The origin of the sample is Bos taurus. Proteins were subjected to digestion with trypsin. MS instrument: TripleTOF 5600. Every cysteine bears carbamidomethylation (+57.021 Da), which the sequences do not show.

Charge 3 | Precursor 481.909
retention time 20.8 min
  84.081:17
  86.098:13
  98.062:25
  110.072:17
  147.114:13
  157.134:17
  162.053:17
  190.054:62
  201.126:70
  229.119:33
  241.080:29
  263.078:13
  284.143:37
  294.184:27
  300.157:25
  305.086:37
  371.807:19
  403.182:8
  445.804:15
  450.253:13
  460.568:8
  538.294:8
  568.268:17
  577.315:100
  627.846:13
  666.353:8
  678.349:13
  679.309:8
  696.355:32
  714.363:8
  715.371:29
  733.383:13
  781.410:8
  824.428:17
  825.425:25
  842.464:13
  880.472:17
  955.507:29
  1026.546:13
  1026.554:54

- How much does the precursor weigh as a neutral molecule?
  Take the m/z, subtract 1.00728, multiply what remains by 3, and you get 1442.705 Da.

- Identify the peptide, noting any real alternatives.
  1. [Acetyl]-M[Oxidation]DIAIQHPWFK [0.99]

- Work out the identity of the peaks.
  84.08 -> K-NH3 immonium, 86.10 -> L/I immonium, 110.07 -> H immonium, 147.11 -> y1, 190.05 -> b1, 294.18 -> y2, 300.16 -> int. DIA, 305.09 -> b2, 538.29 -> b5-CH4SO, 568.27 -> int. HPWF, 577.32 -> y4, 627.85 -> y10++, 666.35 -> b6-CH4SO, 714.36 -> y5, 955.51 -> y7, 1026.55 -> y8

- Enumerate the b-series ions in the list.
  b1 and b2.

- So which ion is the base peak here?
  Ion: y4. m/z: 577.315. Corresponds to the last 4 residues (PWFK), charge 1+.